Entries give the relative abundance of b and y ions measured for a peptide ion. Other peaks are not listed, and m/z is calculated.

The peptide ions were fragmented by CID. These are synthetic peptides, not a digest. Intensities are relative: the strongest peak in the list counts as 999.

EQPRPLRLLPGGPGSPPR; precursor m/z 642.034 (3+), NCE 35
185.116|12 y3(2+)
256.135|55 b4(2+)
257.143|48 y5(2+)
258.108|41 b2
272.172|50 y2
305.669|40 y6(2+)
334.180|18 y7(2+)
355.161|62 b3
361.203|39 b6(2+)
362.690|35 y8(2+)
369.224|156 y3
411.217|305 y9(2+)
439.254|209 b7(2+)
456.257|97 y4
495.796|180 b8(2+)
511.262|240 b4
513.278|222 y5
524.301|153 y11(2+)
552.338|217 b9(2+)
600.864|219 b10(2+)
602.352|121 y12(2+)
608.315|407 b5
610.331|999 y6
629.375|240 b11(2+)
658.893|205 y13(2+)
667.352|204 y7
706.412|123 b13(2+)
707.420|546 y14(2+)
721.399|115 b6
724.374|247 y8
734.923|330 b14(2+)
778.439|667 b15(2+)
785.470|122 y15(2+)
821.426|903 y9
826.965|408 b16(2+)
833.997|132 y16(2+)
875.492|397 b17(2+)
877.500|98 b7
898.026|121 y17(2+)
934.510|92 y10
990.584|32 b8
1047.595|138 y11
1103.668|26 b9
1257.743|3 b11

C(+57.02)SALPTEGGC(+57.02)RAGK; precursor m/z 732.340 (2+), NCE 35
248.070|47 b2
275.171|25 y3
319.107|469 b3
353.177|27 y7(2+)
417.698|13 y8(2+)
431.272|39 y4
432.191|95 b4
468.222|58 y9(2+)
516.748|158 y10(2+)
529.244|34 b5
573.290|108 y11(2+)
591.303|44 y5
595.258|26 b11(2+)
608.809|55 y12(2+)
630.292|90 b6
630.777|90 b12(2+)
648.325|104 y6
652.325|57 y13(2+)
659.287|289 b13(2+)
705.346|427 y7
759.334|86 b7
816.356|41 b8
834.389|54 y8
873.377|11 b9
935.436|97 y9
1032.489|999 y10
1033.408|563 b10
1145.573|51 y11
1189.509|50 b11
1216.610|35 y12
1303.642|4 y13
1317.567|43 b13

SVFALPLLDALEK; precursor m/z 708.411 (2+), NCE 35
276.155|4 y2
334.176|49 b3
389.239|8 y3
401.239|11 y7(2+)
405.213|117 b4
449.766|11 y8(2+)
460.277|14 y4
506.308|20 y9(2+)
518.297|239 b5
575.304|53 y5
615.350|378 b6
615.361|378 y11(2+)
688.388|19 y6
728.434|7 b7
801.472|12 y7
841.518|26 b8
898.524|999 y8
956.545|9 b9
1011.608|106 y9
1027.582|7 b10
1082.646|54 y10
1140.666|8 b11
1229.714|48 y11
1269.709|7 b12

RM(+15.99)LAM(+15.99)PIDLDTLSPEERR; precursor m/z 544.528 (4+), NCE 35
152.576|1 b2(2+)
166.114|1 y2(2+)
175.119|2 y1
197.107|2 y4(3+)
209.118|2 b3(2+)
229.458|1 y5(3+)
230.635|4 y3(2+)
244.636|51 b4(2+)
258.468|1 y6(3+)
295.156|2 y4(2+)
296.163|1 y7(3+)
304.144|27 b2
318.154|249 b5(2+)
331.220|5 y2
343.683|3 y5(2+)
366.680|36 b6(2+)
368.188|1 y9(3+)
387.199|9 y6(2+)
405.882|1 y10(3+)
417.228|50 b3
423.222|248 b7(2+)
443.741|9 y7(2+)
444.225|11 y11(3+)
460.263|5 y3
480.736|41 b8(2+)
481.919|4 y12(3+)
488.265|133 b4
494.265|41 y8(2+)
514.270|273 y13(3+)
537.278|21 b9(2+)
551.778|24 y9(2+)
563.282|24 y14(3+)
586.961|3 y15(3+)
608.320|84 y10(2+)
624.656|2 y16(3+)
635.300|230 b5
645.315|6 b11(2+)
665.833|999 y11(2+)
686.358|3 y5
701.857|3 b12(2+)
722.376|22 y12(2+)
732.353|3 b6
745.373|2 b13(2+)
770.902|776 y13(2+)
773.390|9 y6
844.420|28 y14(2+)
845.437|14 b7
858.421|1 b15(2+)
879.938|1 y15(2+)
886.474|3 y7
922.942|1 b16(2+)
936.480|1 y16(2+)
960.464|4 b8
987.522|1 y8
1215.633|1 y10

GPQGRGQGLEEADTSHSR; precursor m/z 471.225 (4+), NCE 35
155.081|102 b2
162.752|1 y4(3+)
175.119|18 y1
196.435|2 y5(3+)
200.109|60 y3(2+)
234.777|21 y6(3+)
243.625|69 y4(2+)
248.635|37 b5(2+)
258.456|9 y7(3+)
262.151|101 y2
277.146|25 b6(2+)
283.140|61 b3
294.148|386 y5(2+)
301.470|21 y8(3+)
340.162|41 b4
341.175|60 b7(2+)
344.484|16 y9(3+)
351.662|100 y6(2+)
369.686|18 b8(2+)
382.179|67 y10(3+)
387.180|270 y7(2+)
399.210|182 y3
401.186|26 y11(3+)
426.228|131 b9(2+)
443.872|87 y12(3+)
451.702|279 y8(2+)
462.880|999 y13(3+)
486.242|134 y4
490.749|107 b10(2+)
496.263|27 b5
514.913|93 y14(3+)
516.223|308 y9(2+)
553.284|33 b6
555.270|127 b11(2+)
572.765|89 y10(2+)
587.290|138 y5
590.789|65 b12(2+)
601.276|345 y11(2+)
608.958|15 y17(3+)
648.302|353 b13(2+)
665.305|17 y12(2+)
681.343|72 b7
693.816|78 y13(2+)
698.826|52 b14(2+)
702.317|140 y6
738.364|26 b8
742.342|9 b15(2+)
773.354|81 y7
800.377|7 y15(2+)
810.872|8 b16(2+)
851.448|31 b9
902.396|42 y8
912.933|1 y17(2+)
980.491|7 b10
1031.439|13 y9
1109.533|1 b11
1180.571|1 b12
1201.544|1 y11

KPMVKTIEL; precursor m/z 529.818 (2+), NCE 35
226.155|116 b2
261.145|111 y2
302.189|100 y5(2+)
343.207|18 b6(2+)
357.195|87 b3
374.229|18 y3
417.244|53 y7(2+)
456.264|466 b4
464.270|833 b8(2+)
465.770|999 y8(2+)
475.276|46 y4
584.359|143 b5
603.371|162 y5
685.407|41 b6
702.440|205 y6
798.491|412 b7
833.480|304 y7
927.533|53 b8
930.533|860 y8

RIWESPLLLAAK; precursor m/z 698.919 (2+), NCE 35
218.150|64 y2
270.192|173 b2
289.187|260 y3
314.723|83 y6(2+)
363.250|295 y7(2+)
385.203|142 b6(2+)
402.271|302 y4
456.272|177 b3
471.287|330 y9(2+)
498.287|638 b8(2+)
515.355|231 y5
554.829|791 b9(2+)
564.327|405 y10(2+)
585.314|999 b4
590.348|644 b10(2+)
625.866|322 b11(2+)
628.439|477 y6
725.492|209 y7
769.399|320 b6
812.524|425 y8
882.483|826 b7
941.567|131 y9
995.567|972 b8
1108.651|648 b9
1127.646|94 y10
1179.688|773 b10
1240.730|135 y11
1250.726|934 b11

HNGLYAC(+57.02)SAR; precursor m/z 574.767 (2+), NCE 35
175.119|20 y1
246.156|14 y2
252.109|362 b2
293.143|2 b5(2+)
309.131|37 b3
328.661|9 b6(2+)
333.188|41 y3
364.163|8 y6(2+)
422.215|170 b4
449.216|26 y8(2+)
452.193|8 b8(2+)
487.711|28 b9(2+)
493.219|109 y4
506.237|83 y9(2+)
564.256|230 y5
585.278|61 b5
656.315|47 b6
727.319|548 y6
816.346|55 b7
840.403|145 y7
897.425|999 y8
903.378|8 b8
974.415|33 b9
1011.468|608 y9

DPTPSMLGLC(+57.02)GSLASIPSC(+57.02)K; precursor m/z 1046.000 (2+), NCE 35
307.143|22 y2
314.135|17 b3
394.175|25 y3
411.187|7 b4
491.228|999 y4
498.219|16 b5
510.263|4 y10(2+)
604.312|92 y5
629.260|35 b6
675.331|4 y13(2+)
691.344|158 y6
742.344|127 b7
762.381|122 y7
797.393|19 y15(2+)
799.365|38 b8
875.466|43 y8
889.436|579 y17(2+)
912.450|132 b9
962.498|51 y9
1019.519|177 y10
1072.480|58 b10
1129.502|28 b11
1179.550|202 y11
1216.534|30 b12
1292.634|52 y12
1329.618|68 b13
1349.655|280 y13
1400.655|110 b14
1462.739|109 y14
1487.687|72 b15
1593.780|15 y15
1600.771|339 b16
1680.812|11 y16
1697.824|4 b17
1777.865|38 y17
1784.856|3 b18
1878.912|2 y18
1944.886|8 b19

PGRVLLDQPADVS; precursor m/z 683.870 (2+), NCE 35
205.118|6 y2
311.183|24 b3
318.713|2 b6(2+)
320.145|6 y3
376.227|11 b7(2+)
391.182|3 y4
410.251|20 b4
440.256|23 b8(2+)
488.235|237 y5
523.335|90 b5
524.301|98 b10(2+)
581.814|999 b11(2+)
616.294|287 y6
631.349|638 b12(2+)
635.344|15 y12(2+)
636.419|139 b6
731.321|13 y7
751.446|396 b7
844.405|28 y8
879.505|518 b8
957.489|9 y9
976.557|6 b9
1047.595|52 b10
1056.557|8 y10
1162.621|69 b11
1212.658|1 y11
1261.690|4 b12
1269.680|3 y12

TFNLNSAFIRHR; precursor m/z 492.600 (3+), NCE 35
175.119|7 y1
234.643|2 y3(2+)
249.123|144 b2
291.185|1 y4(2+)
312.178|2 y2
363.166|25 b3
364.719|12 y5(2+)
400.238|12 y6(2+)
443.754|36 y7(2+)
468.279|6 y3
476.250|42 b4
500.775|147 y8(2+)
557.317|217 y9(2+)
581.363|1 y4
590.293|5 b5
614.339|999 y10(2+)
651.341|8 b11(2+)
677.325|2 b6
687.873|67 y11(2+)
728.431|1 y5
748.362|1 b7
799.469|1 y6
886.501|2 y7